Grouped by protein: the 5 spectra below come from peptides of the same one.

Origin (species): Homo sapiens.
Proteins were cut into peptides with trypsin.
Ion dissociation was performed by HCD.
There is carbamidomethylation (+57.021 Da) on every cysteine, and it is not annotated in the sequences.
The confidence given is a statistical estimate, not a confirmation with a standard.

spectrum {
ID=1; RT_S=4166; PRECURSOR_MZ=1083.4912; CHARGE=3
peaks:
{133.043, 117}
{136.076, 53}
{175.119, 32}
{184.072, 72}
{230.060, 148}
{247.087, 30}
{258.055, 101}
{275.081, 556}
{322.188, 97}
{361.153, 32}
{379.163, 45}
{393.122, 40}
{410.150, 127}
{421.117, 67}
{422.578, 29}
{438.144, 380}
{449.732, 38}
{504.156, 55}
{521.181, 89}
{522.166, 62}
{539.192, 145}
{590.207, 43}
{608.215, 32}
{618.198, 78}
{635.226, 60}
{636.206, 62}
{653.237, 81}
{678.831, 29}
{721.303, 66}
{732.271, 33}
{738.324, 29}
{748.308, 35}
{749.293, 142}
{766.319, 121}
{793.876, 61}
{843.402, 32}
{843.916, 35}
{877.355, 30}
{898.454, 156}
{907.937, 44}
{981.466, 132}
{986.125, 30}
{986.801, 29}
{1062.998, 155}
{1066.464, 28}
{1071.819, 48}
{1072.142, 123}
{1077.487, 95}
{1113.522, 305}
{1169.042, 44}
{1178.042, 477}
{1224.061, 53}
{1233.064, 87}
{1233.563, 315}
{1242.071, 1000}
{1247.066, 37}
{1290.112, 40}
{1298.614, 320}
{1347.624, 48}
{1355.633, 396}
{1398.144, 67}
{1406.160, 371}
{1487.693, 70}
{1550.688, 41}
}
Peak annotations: 175.119: y1, 322.188: y2, 898.454: y6, 449.732: y6 2+, 678.831: y10 2+, 793.876: y12 2+, 907.937: y14 2+, 981.466: y15 2+, 1062.998: y16 2+, 1113.522: y17 2+, 1178.042: y18 2+, 1242.071: y19 2+, 1298.614: y20 2+, 1355.633: y21 2+, 1406.160: y22 2+, 1487.693: y23 2+, 275.081: b2, 438.144: b3, 539.192: b4, 653.237: b5, 766.319: b6, 1169.042: y18-H2O 2+, 1233.064: y19-H2O 2+, 1233.563: y19-NH3 2+, 1290.112: y20-NH3 2+, 258.055: b2-NH3, 421.117: b3-NH3, 521.181: b4-H2O, 522.166: b4-NH3, 635.226: b5-H2O, 636.206: b5-NH3, 748.308: b6-H2O, 749.293: b6-NH3, 877.355: b7-NH3, 133.043: a1, 247.087: a2, 410.150: a3, 738.324: a6, 1077.487: p-H2O 3+, 361.153: int. NYT-H2O, 379.163: int. NYT, 136.076: imm Y
Ranking: {"CNYTNIQETYFEVTELTEDQRYEFR": 0.99}

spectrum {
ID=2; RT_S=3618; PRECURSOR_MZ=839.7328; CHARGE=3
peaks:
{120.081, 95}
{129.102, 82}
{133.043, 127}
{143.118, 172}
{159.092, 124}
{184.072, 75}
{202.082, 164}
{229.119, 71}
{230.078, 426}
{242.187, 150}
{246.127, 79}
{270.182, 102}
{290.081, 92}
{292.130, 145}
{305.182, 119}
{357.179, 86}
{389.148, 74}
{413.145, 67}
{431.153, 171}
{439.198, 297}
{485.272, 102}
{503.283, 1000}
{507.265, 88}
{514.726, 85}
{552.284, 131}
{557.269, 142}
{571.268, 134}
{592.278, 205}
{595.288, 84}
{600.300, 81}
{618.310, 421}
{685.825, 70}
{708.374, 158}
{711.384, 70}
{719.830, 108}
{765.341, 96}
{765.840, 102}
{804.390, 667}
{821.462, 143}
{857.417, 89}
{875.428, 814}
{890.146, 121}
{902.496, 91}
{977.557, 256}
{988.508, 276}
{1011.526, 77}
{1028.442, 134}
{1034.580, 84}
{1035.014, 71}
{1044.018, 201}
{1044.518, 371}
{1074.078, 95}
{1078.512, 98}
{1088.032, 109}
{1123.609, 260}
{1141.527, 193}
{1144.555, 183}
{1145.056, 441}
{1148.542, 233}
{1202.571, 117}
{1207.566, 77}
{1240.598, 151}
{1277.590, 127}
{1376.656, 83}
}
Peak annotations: 305.182: y3, 503.283: y5, 618.310: y6, 804.390: y7, 875.428: y8, 988.508: y9, 1148.542: y10, 1277.590: y11, 1376.656: y12, 1044.018: y18 2+, 1144.555: y21 2+, 230.078: b2, 431.153: b5, 1028.442: b10, 514.726: b10 2+, 1141.527: b11, 571.268: b11 2+, 1240.598: b12, 765.341: b14 2+, 129.102: y1-H2O, 485.272: y5-H2O, 600.300: y6-H2O, 857.417: y8-H2O, 1035.014: y18-H2O 2+, 413.145: b5-H2O, 202.082: a2, 229.119: int. VE, 290.081: int. EC, 357.179: int. PTGT, 389.148: int. VEC, 711.384: int. PVTHYI, 133.043: imm C(cam), 159.092: imm W, 765.840: b14 2+ isotope, 1044.518: y18 2+ isotope, 1145.056: y21 2+ isotope
Ranking: {"NDGGSPVTHYIVECLAWDPTGTK": 0.99}

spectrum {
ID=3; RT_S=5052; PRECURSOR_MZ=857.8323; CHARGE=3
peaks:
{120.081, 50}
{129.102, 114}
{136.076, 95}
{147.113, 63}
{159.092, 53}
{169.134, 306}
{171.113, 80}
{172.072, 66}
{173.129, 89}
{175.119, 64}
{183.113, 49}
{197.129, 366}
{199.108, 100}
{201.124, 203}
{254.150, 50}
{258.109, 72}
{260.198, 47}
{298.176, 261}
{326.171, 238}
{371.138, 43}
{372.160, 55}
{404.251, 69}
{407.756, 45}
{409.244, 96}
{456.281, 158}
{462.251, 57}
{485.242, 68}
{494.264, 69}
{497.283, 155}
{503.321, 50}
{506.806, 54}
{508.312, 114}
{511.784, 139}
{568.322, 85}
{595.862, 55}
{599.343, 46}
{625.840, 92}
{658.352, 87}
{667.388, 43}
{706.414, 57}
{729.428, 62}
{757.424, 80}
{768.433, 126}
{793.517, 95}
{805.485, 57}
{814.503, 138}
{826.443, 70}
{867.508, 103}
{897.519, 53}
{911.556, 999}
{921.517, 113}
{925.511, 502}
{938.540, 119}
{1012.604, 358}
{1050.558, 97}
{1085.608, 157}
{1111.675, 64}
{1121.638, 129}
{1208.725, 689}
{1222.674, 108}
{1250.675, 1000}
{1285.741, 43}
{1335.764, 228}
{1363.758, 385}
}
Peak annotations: 147.113: y1, 260.198: y2, 404.251: y4, 503.321: y5, 814.503: y8, 407.756: y8 2+, 911.556: y9, 456.281: y9 2+, 1012.604: y10, 506.806: y10 2+, 1111.675: y11, 1208.725: y12, 201.124: b2, 658.352: b6, 757.424: b7, 925.511: b9, 511.784: b10 2+, 1121.638: b11, 1250.675: b12, 625.840: b12 2+, 1363.758: b13, 129.102: y1-H2O, 595.862: y12-H2O 2+, 183.113: b2-H2O, 173.129: a2, 729.428: a7, 897.519: a9, 1222.674: a12, 1335.764: a13, 169.134: int. VP-CO, 171.113: int. GL, 197.129: int. VP, 199.108: int. TP, 298.176: int. PVT, 326.171: int. PVE, 409.244: int. PPTL, 494.264: int. PAPVE, 508.312: int. PPTLV
Ranking: {"VTETARVPAPVEIPVTPPTLVSGLK": 0.99}

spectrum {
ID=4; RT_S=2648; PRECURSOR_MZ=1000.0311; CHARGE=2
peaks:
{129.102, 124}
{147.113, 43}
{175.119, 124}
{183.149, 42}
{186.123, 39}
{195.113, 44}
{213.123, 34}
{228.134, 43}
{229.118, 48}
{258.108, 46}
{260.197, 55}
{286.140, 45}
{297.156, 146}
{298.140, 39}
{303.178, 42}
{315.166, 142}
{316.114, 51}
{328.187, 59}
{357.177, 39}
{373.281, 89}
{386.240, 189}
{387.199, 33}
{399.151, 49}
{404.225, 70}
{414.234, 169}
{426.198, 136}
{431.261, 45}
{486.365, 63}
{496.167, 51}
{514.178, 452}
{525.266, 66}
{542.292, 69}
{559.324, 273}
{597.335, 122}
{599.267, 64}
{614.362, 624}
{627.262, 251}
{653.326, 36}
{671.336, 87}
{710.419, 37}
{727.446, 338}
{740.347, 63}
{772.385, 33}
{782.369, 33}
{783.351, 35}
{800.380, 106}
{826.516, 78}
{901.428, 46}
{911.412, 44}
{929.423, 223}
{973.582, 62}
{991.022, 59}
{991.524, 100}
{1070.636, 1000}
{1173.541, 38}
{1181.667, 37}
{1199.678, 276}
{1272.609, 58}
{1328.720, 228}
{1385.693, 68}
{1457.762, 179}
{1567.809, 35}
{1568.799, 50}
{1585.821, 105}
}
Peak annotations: 175.119: y1, 303.178: y2, 404.225: y3, 614.362: y5, 727.446: y6, 826.516: y7, 973.582: y8, 1070.636: y9, 1199.678: y10, 1328.720: y11, 1457.762: y12, 1585.821: y13, 186.123: b2, 315.166: b3, 414.234: b4, 542.292: b5, 671.336: b6, 800.380: b7, 929.423: b8, 1173.541: b10, 1272.609: b11, 1385.693: b12, 387.199: y3-NH3, 597.335: y5-NH3, 710.419: y6-NH3, 1181.667: y10-H2O, 1567.809: y13-H2O, 1568.799: y13-NH3, 297.156: b3-H2O, 298.140: b3-NH3, 525.266: b5-NH3, 653.326: b6-H2O, 782.369: b7-H2O, 783.351: b7-NH3, 911.412: b8-H2O, 386.240: a4, 772.385: a7, 901.428: a8, 991.022: p-H2O 2+, 228.134: int. VQ, 229.118: int. EV, 258.108: int. QE, 286.140: int. GEV, 357.177: int. EVQ, 991.524: p-H2O 2+ isotope
Ranking: {"KGEVQEEEPFVLPLTQR": 0.99}

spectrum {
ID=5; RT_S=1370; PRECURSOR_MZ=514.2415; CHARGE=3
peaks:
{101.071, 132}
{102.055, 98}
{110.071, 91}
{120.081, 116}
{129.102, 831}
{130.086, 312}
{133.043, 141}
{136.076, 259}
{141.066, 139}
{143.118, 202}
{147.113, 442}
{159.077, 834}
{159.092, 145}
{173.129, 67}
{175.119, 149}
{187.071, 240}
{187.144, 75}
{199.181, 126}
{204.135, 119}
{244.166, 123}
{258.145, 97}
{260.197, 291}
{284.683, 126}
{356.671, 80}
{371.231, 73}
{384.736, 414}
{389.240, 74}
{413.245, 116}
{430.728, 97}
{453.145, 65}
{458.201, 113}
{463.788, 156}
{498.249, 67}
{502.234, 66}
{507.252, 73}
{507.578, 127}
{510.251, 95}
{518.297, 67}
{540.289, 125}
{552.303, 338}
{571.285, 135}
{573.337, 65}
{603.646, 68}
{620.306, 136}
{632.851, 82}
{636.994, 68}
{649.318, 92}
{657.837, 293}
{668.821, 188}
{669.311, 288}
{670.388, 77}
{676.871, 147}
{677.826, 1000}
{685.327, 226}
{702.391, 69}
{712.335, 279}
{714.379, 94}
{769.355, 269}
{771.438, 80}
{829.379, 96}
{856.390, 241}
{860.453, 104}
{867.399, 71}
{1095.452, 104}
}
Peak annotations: 147.113: y1, 260.197: y2, 389.240: y3, 552.303: y4, 712.335: y5, 356.671: y5 2+, 769.355: y6, 856.390: y7, 620.306: y10 2+, 677.826: y11 2+, 187.071: b2, 458.201: b4, 571.285: b5, 685.327: b6, 829.379: b8, 129.102: y1-H2O, 130.086: y1-NH3, 371.231: y3-H2O, 668.821: y11-H2O 2+, 669.311: y11-NH3 2+, 159.077: a2, 453.145: int. CYE, 102.055: imm E, 133.043: imm C(cam), 136.076: imm Y
Ranking: {"DADRLNSGCYELK": 0.99}

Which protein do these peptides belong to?
Titin (TTN, Q8WZ42).